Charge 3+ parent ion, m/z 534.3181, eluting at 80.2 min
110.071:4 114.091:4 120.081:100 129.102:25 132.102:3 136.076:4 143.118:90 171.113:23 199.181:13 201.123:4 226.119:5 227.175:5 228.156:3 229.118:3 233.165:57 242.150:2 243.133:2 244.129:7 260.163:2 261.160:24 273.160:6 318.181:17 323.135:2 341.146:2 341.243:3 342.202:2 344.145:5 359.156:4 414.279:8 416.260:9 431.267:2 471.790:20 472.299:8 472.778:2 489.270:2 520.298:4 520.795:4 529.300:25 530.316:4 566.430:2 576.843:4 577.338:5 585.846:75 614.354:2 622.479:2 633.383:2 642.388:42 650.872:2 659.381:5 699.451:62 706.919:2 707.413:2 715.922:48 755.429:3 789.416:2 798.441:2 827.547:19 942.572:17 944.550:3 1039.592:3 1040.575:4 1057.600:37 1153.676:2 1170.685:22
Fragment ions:
- y1 +I, 132.102
- y2 +Q, 260.163
- y3 +R, 416.260
- y6 +GIL, 699.451
- y7 +K, 827.547
- y7++, 414.279
- y8 +D, 942.572
- y8++, 471.790
- y9 +D, 1057.600
- y9++, 529.300
- y10 +I, 1170.685
- y10++, 585.846
- y11++ +I, 642.388
- y12++ +F, 715.922
- b2 +GL, 171.113
- b3 +F, 318.181
- b4 +I, 431.267
- b6 +ID, 659.381
- y1-H2O, 114.091
- y2-H2O, 242.150
- y2-NH3, 243.133
- y9-H2O, 1039.592
- y9-NH3, 1040.575
- y9-H2O++, 520.298
- y9-NH3++, 520.795
- y10-H2O++, 576.843
- y10-NH3++, 577.338
- y11-H2O++, 633.383
- y12-H2O++, 706.919
- y12-NH3++, 707.413
- a2, 143.118
- internal-II-CO, 199.181
- internal-ID-CO, 201.123
- internal-II, 227.175
- internal-ID, 229.118
- internal-LF-CO, 233.165
- internal-DK, 244.129
- internal-LF, 261.160
- internal-IID, 342.202
- internal-IDD, 344.145
- internal-DDK, 359.156
- internal-FIID, 489.270
- F immonium, 120.081
Putative IDs:
#1 GLFIIDDKGILRQI: 0.99
PTMs: none | Elemental formula: C74H125N19O20 | Monoisotopic mass: 1599.9348 Da | Precursor mass error: -1.5 ppm | Bond coverage: 10 of 13 | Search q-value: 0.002

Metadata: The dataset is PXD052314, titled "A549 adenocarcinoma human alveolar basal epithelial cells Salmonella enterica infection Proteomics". Species listed for the study: Escherichia coli and Homo sapiens. Experimental condition: strain: A549; material: cells. Sample preparation did not include digestion with a protease. Instrument: Orbitrap Exploris 480 (fragmentation by HCD).